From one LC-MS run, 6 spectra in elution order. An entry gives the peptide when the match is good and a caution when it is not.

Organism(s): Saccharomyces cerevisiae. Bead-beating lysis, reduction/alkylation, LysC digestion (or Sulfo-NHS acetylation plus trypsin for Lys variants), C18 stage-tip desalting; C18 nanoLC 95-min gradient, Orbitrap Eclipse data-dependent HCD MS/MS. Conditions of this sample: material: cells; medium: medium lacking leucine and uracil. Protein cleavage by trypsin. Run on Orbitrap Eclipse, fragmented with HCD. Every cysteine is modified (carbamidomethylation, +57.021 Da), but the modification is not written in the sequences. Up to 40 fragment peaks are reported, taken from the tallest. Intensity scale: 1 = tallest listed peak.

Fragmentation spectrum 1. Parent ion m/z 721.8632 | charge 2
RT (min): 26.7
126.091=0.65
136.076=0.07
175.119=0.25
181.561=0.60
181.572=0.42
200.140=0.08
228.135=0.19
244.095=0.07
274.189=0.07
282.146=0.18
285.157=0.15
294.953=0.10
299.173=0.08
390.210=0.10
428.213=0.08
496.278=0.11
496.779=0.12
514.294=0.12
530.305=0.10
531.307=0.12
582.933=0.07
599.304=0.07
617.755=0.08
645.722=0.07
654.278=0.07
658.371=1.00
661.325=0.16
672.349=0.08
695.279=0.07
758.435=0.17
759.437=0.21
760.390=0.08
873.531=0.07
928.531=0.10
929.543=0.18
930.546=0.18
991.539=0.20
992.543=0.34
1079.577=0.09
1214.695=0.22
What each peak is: no ion series assigned
Likeliest peptide: no reliable match

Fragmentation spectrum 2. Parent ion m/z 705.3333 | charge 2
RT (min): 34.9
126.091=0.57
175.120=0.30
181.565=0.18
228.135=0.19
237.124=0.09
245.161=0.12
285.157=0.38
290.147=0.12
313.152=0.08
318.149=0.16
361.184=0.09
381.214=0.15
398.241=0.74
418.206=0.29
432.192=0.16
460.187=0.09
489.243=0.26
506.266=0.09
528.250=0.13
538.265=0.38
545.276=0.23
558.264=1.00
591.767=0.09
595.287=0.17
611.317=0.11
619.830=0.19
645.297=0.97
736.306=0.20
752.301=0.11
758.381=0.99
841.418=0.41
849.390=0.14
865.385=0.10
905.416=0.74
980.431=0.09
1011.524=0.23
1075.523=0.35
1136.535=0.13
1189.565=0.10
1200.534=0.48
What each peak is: no ion series assigned
Likeliest peptide: unidentified

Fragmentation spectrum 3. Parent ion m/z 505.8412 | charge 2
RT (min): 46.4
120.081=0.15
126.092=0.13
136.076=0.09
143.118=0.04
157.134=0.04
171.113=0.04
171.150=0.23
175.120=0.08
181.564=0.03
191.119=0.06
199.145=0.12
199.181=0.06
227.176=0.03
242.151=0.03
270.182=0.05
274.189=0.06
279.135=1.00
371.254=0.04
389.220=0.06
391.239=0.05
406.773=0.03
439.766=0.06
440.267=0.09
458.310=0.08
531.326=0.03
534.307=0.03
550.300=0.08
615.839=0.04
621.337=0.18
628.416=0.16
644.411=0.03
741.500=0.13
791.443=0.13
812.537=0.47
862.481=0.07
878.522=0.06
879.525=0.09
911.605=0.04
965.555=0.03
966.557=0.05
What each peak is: y1 175.120; y3 458.310; y5 628.416; y6 741.500; y6²⁺ 371.254; b3 270.182; immonium K(ac)-NH3 126.092; immonium K(ac) 143.118
Likeliest peptide: LVGLGLK(+42.01)LR, probability 60%

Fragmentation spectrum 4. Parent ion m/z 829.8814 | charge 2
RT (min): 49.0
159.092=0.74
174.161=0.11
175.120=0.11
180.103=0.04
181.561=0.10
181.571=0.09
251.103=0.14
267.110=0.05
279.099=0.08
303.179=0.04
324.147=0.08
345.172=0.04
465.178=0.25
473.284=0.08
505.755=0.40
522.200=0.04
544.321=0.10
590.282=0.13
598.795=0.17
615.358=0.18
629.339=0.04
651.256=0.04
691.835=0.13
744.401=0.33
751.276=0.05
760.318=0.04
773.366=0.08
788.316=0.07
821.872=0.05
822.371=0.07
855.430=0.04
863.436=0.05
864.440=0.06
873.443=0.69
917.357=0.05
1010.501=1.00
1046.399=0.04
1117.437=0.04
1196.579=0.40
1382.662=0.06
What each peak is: no ion series assigned
Likeliest peptide: no peptide assigned

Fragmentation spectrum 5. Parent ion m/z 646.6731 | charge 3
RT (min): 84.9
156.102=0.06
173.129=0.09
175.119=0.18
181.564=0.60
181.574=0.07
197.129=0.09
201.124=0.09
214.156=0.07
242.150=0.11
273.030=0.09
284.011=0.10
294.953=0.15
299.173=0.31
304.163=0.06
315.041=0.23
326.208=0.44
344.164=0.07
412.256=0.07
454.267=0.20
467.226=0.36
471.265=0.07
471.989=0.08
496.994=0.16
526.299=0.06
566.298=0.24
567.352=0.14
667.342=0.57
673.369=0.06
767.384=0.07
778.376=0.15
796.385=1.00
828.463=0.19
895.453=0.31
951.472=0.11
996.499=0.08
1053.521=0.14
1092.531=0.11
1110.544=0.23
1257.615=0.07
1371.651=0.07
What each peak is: no ion series assigned
Likeliest peptide: unidentified

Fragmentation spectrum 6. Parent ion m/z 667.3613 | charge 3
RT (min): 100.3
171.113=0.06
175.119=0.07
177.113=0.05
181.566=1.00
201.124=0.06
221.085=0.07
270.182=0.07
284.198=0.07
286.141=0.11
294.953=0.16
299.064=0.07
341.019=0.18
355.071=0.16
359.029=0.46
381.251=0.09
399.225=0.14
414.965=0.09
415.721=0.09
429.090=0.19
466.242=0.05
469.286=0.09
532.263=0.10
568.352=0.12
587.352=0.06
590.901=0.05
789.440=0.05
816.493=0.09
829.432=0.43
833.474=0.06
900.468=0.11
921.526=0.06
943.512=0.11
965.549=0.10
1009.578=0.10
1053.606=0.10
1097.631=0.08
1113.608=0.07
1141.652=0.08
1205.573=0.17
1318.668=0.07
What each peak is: y1 175.119; y4 532.263; y7 829.432; y8 900.468; y11 1205.573; y12 1318.668; b2 171.113; b3 284.198; b4 399.225
Likeliest peptide: GIIDK(+42.01)IISSMAPSIYGHR, probability 98%
Modifications: acetylation on K5 | Mass error: +3.0 ppm | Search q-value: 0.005 | From protein: DNA replication licensing factor MCM2 (MCM2, P29469) | Organism: Saccharomyces cerevisiae